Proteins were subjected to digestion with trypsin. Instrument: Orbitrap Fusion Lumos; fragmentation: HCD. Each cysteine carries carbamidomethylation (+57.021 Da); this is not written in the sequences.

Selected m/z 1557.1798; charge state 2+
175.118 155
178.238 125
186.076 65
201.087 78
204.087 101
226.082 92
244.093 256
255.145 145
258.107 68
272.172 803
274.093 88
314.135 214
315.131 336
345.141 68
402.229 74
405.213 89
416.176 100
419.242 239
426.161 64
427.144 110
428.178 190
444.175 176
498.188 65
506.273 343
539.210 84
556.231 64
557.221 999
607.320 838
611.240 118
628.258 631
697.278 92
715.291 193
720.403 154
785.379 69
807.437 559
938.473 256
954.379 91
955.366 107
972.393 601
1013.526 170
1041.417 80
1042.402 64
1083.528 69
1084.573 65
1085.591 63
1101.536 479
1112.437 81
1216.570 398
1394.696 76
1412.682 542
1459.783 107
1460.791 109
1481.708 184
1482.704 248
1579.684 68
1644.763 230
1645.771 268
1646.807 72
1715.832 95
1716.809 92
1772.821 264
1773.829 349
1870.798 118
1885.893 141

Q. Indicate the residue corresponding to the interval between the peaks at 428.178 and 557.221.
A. The peaks are 129.043 apart, matching glutamate (E) with residue mass 129.043.

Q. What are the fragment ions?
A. y1 175.118; y2 272.172; y3 419.242; y4 506.273; y5 607.320; y6 720.403; y7 807.437; y8 938.473; y9 1101.536; y10 1216.570; y12 1412.682; y13 1579.684; y16 1870.798; b3 314.135; b4 428.178; b5 557.221; b6 628.258; b7 715.291; b9 972.393; y2-NH3 255.145; y9-H2O 1083.528; y13-H3PO4 1481.708; y14-H3PO4 1644.763; y16-H3PO4 1772.821; b5-H2O 539.210; b7-H2O 697.278; b9-H2O 954.379; b9-NH3 955.366; b10-H2O 1041.417; b10-NH3 1042.402; b11-H2O 1112.437; AE internal 201.087; EN-H2O internal 226.082; EN internal 244.093; QE internal 258.107; AEN internal 315.131; SQE internal 345.141; LGAY internal 405.213; EASQ internal 416.176; AENE internal 444.175; y13-H3PO4 M+1 1482.704; y14-H3PO4 M+1 1645.771; y16-H3PO4 M+1 1773.829

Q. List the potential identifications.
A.
* (+42.01)-AAENEASQESALGAYS(+79.97)PVDYMSITSFPR (near certain, 99%)

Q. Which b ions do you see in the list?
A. b3, b4, b5, b6, b7 and b9.

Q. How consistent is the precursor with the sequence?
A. By calculation the m/z is 1557.1759, which means an error of +2.5 ppm.

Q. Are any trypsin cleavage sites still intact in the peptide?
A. Missed sites: 0.

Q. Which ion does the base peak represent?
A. m/z 557.221, ion b5, the first 5 residues (AAENE), charge 1+.